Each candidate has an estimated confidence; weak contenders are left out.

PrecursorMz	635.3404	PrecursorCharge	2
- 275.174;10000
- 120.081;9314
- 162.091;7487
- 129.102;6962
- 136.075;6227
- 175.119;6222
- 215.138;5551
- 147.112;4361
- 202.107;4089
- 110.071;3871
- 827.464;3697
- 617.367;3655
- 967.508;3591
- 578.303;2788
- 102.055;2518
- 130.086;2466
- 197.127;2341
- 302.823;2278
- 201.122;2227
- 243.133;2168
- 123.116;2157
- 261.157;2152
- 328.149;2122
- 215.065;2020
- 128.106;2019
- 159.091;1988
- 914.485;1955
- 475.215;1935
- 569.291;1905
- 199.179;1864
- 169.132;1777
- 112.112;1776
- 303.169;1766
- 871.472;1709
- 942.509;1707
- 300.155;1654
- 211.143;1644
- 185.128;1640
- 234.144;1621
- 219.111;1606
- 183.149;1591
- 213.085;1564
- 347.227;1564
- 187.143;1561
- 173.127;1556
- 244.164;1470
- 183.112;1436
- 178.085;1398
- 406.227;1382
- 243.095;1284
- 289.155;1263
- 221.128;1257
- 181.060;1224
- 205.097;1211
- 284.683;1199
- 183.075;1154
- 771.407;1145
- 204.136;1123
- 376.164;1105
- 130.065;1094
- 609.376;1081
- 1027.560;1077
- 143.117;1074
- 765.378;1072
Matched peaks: 147.112 [y1] | 406.227 [y4] | 569.291 [y5] | 967.508 [y9] | 303.169 [b2] | 475.215 [b4] | 129.102 [y1-H2O] | 130.086 [y1-NH3] | 201.122 [y2-NH3] | 112.112 [a1] | 275.174 [a2] | 136.075 [Y immonium]
Leading candidate: (+26)-IYGDIIYTSAK, 85%
Mods: an acetaldehyde adduct on the N-terminus
Calculated monoisotopic mass: 1268.6653 Da
Share of listed intensity explained: 28%
Backbone bonds with an ion: 5 of 10
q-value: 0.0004
Source protein: Succinate-semialdehyde dehydrogenase, mitochondrial (Aldh5a1, Q8BWF0)
Protein's organism: Mus musculus
Measured neutral mass: 1268.666 Da

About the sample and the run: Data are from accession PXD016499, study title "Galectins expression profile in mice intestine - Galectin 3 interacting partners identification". The sample material stems from Mus musculus. Sample details: strain: C57BL/6; material: jejunum enterocytes. Enzyme used for proteolysis: trypsin. Fragmentation by HCD.